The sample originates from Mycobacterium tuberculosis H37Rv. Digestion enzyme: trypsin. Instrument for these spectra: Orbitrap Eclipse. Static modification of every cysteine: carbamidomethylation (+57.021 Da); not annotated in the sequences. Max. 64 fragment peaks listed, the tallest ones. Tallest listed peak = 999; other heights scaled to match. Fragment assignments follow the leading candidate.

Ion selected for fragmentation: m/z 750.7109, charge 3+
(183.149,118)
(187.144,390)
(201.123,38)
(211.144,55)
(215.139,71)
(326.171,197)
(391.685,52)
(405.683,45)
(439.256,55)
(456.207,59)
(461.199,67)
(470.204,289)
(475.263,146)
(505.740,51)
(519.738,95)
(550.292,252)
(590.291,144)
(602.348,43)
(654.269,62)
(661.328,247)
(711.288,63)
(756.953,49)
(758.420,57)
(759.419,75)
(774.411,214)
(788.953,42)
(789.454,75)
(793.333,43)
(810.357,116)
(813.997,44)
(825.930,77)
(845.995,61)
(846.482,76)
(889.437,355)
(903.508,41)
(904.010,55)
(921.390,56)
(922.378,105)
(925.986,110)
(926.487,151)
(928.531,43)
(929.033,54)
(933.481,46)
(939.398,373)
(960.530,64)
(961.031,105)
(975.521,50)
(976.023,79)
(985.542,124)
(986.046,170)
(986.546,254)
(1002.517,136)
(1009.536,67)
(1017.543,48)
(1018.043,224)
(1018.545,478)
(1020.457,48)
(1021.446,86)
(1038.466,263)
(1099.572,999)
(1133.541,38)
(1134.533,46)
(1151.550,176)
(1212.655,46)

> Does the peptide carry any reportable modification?
No modifications to list.

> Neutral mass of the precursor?
Neutral mass: 2249.111 Da; formula: (m/z − 1.00728) × 3.

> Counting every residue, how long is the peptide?
The peptide is 20 residues long.

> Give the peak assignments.
183.149 = int. LP-CO | 211.144 = int. LP | 326.171 = int. PLD | 405.683 = b7(2+) | 439.256 = int. EVLP | 461.199 = b8-H2O(2+) | 470.204 = b8(2+) | 475.263 = y4 | 519.738 = b9(2+) | 550.292 = y10(2+) | 590.291 = y5 | 654.269 = b5 | 661.328 = y6 | 711.288 = b6 | 774.411 = y7 | 793.333 = b7-NH3 | 810.357 = b7 | 889.437 = y8 | 921.390 = b8-H2O | 922.378 = b8-NH3 | 939.398 = b8 | 1002.517 = y9 | 1020.457 = b9-H2O | 1021.446 = b9-NH3 | 1038.466 = b9 | 1099.572 = y10 | 1133.541 = b10-H2O | 1134.533 = b10-NH3 | 1151.550 = b10 | 1212.655 = y11

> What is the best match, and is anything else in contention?
QEHCVGVEVLPLDLADTQAR (prob. 99%)

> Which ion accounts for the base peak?
The ion y10 gives the peak at m/z 1099.572; it corresponds to the last 10 residues (PLDLADTQAR), charge 1+.

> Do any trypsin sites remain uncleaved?
None present.

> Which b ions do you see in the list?
b5, b6, b7, b8, b9 and b10.

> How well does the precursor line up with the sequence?
The theoretical value, m/z 750.7110, yields a relative error of -0.1 ppm.